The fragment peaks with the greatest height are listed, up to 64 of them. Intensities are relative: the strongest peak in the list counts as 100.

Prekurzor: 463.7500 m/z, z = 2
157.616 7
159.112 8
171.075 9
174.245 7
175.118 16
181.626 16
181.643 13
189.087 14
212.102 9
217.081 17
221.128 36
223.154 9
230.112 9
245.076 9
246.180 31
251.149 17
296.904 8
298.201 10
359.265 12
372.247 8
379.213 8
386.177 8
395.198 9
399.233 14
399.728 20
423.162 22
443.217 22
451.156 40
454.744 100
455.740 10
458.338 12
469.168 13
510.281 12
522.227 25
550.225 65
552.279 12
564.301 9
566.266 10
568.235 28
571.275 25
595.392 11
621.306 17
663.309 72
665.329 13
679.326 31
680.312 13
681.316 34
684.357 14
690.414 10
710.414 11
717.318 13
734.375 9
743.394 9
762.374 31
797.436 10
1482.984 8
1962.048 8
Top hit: ESDHVLVK (99%)
Modified residues: none
Formula: C40H67N11O14
Error: -1.6 ppm
Cleavages seen: 6 of 7
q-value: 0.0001
Source protein: Protein-S-isoprenylcysteine O-methyltransferase (STE14, P32584)
Residues: 156-163
Taxon: Saccharomyces cerevisiae
Observed mass: 925.485 Da
Residues the ladder does not order: V7-K8
Labelled peaks: {"246.18": "y2", "359.27": "y3", "458.34": "y4", "595.39": "y5", "298.20": "y5 2+", "710.41": "y6", "797.44": "y7", "399.23": "y7 2+", "217.08": "b2", "469.17": "b4", "568.24": "b5", "681.32": "b6", "451.16": "b4-H2O", "550.23": "b5-H2O", "663.31": "b6-H2O", "762.37": "b7-H2O", "189.09": "a2", "454.74": "prec-H2O 2+"}

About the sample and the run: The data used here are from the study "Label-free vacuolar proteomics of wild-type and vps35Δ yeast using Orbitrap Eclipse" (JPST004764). Sample organism: Saccharomyces cerevisiae. Conditions of this sample: strain: BY4741; material: isolated vacuoles; genotype: vps35 deletion; time: stationary phase. Protein digestion was performed with trypsin. Fragmentation was carried out by HCD, with Orbitrap Eclipse as the instrument.